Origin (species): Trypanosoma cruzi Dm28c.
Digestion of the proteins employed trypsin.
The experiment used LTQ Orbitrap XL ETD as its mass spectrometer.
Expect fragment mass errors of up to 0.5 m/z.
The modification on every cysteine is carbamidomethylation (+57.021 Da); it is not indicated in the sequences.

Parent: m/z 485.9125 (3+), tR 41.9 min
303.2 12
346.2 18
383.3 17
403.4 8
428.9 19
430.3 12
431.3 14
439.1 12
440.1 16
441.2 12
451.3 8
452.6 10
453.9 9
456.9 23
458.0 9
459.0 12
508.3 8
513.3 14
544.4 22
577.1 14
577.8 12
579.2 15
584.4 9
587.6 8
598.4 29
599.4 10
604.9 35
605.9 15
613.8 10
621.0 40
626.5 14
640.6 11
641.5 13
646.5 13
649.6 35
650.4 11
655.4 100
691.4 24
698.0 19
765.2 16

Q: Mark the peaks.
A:
b13++ 655.4
y6+ 691.4
b9++ or y13+++ 456.9
y5+ 544.4
b8++ 383.3
b8+ 765.2
b6+ 579.2
b10++ 513.3
y4+ 431.3
y3+ 303.2
b5+ 508.3

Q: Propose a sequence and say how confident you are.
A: SHPDAAGEFLQGVK
Assignment confidence: high, 99%

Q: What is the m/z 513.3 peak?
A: mz=513.3; ion=b10++; description=the first 10 residues (SHPDAAGEFL), charge 2+